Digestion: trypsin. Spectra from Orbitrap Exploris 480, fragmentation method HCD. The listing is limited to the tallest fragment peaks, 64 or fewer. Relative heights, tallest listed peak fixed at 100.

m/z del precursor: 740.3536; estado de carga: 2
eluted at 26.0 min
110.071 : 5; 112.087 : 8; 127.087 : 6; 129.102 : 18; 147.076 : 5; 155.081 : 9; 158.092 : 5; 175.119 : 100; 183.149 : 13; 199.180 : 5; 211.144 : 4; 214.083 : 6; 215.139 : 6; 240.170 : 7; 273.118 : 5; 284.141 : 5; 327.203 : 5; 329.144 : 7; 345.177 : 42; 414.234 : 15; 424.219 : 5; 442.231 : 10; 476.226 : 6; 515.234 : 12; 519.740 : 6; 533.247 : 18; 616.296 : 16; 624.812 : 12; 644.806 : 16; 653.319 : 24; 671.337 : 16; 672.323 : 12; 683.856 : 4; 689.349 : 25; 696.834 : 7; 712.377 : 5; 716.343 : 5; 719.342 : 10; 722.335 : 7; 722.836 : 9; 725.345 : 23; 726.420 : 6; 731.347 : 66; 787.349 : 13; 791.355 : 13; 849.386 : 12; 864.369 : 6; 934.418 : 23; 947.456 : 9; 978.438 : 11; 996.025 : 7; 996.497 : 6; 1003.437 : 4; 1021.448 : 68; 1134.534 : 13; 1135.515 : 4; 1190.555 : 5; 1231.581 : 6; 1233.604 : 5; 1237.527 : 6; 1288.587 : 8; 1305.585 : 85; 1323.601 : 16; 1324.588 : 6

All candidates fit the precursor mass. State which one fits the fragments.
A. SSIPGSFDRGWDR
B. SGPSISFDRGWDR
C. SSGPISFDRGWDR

Answer: C, SSGPISFDRGWDR. Matches among the b and y ions: 12 for A, 12 for B and 14 for C.

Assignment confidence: almost certain, 99%
Interpreted peaks: 175.119 is y1 | 476.226 is y3 | 533.247 is y4 | 689.349 is y5 | 519.740 is y8^2 | 624.812 is y10^2 | 653.319 is y11^2 | 696.834 is y12^2 | 329.144 is b4 | 442.231 is b5 | 791.355 is b8 | 947.456 is b9 | 1190.555 is b11 | 1305.585 is b12 | 158.092 is y1-NH3 | 273.118 is y2-NH3 | 515.234 is y4-H2O | 671.337 is y5-H2O | 672.323 is y5-NH3 | 787.349 is y6-NH3 | 934.418 is y7-NH3 | 1021.448 is y8-NH3 | 1134.534 is y9-NH3 | 1231.581 is y10-NH3 | 616.296 is y10-NH3^2 | 644.806 is y11-NH3^2 | 214.083 is b3-H2O | 424.219 is b5-H2O | 147.076 is a2 | 414.234 is a5 | 731.347 is p-H2O^2 | 127.087 is GP-CO internal | 155.081 is GP internal | 183.149 is PI-CO internal | 211.144 is PI internal | 112.087 is immonium R-NH3